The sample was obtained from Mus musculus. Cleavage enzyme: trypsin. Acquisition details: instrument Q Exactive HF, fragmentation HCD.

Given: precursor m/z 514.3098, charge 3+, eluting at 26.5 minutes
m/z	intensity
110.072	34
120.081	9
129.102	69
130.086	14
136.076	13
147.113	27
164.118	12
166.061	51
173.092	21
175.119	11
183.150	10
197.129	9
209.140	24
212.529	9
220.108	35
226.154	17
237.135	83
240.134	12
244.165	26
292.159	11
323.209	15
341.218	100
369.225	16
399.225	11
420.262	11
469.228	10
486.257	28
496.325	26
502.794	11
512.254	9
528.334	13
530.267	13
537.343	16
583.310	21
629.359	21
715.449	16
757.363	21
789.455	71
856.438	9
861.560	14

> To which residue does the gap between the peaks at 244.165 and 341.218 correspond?
Between the peaks lies a gap of 97.053, matching proline (P), for which the residue mass is 97.053.

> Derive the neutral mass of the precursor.
It comes to 1539.908 Da, via (m/z − 1.00728) × 3.

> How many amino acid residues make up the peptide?
14 residues long.

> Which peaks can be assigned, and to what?
147.113 y1
244.165 y2
341.218 y3
537.343 y5
861.560 y8
528.334 y10++
486.257 b4
583.310 b5
292.159 b5++
502.794 b9++
129.102 y1-H2O
130.086 y1-NH3
226.154 y2-H2O
323.209 y3-H2O
240.134 b2-H2O
469.228 b4-NH3
420.262 internal PPPK

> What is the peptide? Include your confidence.
1. KEEVPPPKVPVPPK [0.99]

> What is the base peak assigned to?
That's y3 at m/z 341.218, in other words the last 3 residues (PPK), charge 1+.

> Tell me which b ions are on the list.
b4, b5 and b9.

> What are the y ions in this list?
y1, y2, y3, y5, y8 and y10.

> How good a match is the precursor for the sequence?
The calculated m/z comes out at 514.3081, for an error of +3.3 ppm.